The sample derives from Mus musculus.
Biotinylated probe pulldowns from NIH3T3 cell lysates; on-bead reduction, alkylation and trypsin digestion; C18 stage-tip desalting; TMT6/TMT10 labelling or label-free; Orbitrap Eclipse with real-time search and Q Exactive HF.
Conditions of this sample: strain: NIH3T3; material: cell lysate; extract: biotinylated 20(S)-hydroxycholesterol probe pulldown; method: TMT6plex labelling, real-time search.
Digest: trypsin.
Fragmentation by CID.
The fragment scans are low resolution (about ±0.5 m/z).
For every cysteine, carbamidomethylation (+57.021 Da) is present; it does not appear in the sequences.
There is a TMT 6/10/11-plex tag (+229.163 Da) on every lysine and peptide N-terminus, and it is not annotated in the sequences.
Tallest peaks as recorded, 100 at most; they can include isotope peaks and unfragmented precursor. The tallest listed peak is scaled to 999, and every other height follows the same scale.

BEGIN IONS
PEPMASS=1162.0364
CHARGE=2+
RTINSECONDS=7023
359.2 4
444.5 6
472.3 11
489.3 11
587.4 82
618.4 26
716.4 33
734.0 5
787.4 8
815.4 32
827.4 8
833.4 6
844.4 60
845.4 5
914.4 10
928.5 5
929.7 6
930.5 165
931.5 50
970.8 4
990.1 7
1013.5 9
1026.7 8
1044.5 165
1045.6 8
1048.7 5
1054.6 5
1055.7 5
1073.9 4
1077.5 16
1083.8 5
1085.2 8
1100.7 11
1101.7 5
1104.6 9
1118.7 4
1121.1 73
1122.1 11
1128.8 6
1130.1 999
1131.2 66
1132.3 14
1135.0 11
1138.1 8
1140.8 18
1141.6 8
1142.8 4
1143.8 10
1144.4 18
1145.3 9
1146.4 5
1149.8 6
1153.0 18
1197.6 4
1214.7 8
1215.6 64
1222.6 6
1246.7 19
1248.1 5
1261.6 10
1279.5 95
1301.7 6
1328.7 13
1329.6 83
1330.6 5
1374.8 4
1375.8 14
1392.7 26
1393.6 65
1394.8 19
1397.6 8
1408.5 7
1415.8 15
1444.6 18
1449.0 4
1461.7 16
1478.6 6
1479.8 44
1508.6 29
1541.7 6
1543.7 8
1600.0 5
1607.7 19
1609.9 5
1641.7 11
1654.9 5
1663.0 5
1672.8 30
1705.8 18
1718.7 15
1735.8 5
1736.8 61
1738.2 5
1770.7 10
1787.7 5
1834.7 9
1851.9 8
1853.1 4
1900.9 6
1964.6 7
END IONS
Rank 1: ELDEVDM[Oxidation]SDLSPEEQWR (99%)
Modifications: oxidation on M7 | Chemical formula: C95[13C]4H152N23[15N]O38S | Precursor mass error: +2.5 ppm | Cleavages seen: 8 of 16 | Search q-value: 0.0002 | Organism: Mus musculus | Residues the ladder does not order: E1-D3, M7-D9, P12-E13, E14-R17
Fragment assignments: 587.4 [b3], 618.4 [y4], 716.4 [b4], 815.4 [b5], 844.4 [y6], 845.4 [y6+i], 930.5 [b6], 931.5 [y7], 1044.5 [y8], 1045.6 [y8+i], 1279.5 [b9], 1392.7 [b10], 1393.6 [y11], 1394.8 [y11+i], 1479.8 [b11], 1508.6 [y12], 1736.8 [y14]